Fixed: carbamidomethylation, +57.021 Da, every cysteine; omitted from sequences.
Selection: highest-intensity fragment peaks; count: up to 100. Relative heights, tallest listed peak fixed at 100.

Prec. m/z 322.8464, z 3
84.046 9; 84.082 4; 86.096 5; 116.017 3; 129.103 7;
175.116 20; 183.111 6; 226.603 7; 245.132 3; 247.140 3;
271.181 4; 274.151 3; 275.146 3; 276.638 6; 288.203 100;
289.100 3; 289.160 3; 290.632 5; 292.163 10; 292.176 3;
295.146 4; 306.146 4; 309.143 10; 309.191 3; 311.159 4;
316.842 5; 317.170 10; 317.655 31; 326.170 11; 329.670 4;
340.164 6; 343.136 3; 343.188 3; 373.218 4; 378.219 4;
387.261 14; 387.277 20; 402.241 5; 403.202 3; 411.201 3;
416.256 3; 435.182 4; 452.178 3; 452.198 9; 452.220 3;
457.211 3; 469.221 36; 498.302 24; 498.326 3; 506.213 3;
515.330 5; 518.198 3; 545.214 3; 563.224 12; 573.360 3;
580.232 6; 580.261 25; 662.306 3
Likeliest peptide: KYCQVIR
Assignment confidence: fairly high
Elemental formula: C42H71N13O11S
Monoisotopic mass: 965.5117 Da
Bond coverage: 5 of 6
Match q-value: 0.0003
Protein's organism: Homo sapiens
Ions assigned: {"Q-NH3 immonium": 84.05, "K-NH3 immonium": 84.08, "L/I immonium": 86.10, "y1": 175.12, "b3^2": 226.60, "y2-NH3": 271.18, "b2-H2O": 274.15, "y2": 288.20, "b4^2": 290.63, "b2": 292.16, "parent-H2O^3": 316.84, "parent-NH3^3": 317.17, "y5-NH3^2": 329.67, "b5^2": 340.16, "y3": 387.28, "y6-NH3^2": 411.20, "b3": 452.20, "y4-NH3": 498.30, "y4": 515.33, "b4-NH3": 563.22, "b4": 580.26, "b5-NH3": 662.31}

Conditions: Origin (species): Homo sapiens. Experimental condition: strain: 201B7 induced pluripotent stem cell line (passage 32); material: cell lysate tryptic digest. The protease here was trypsin. The data come from TripleTOF 5600.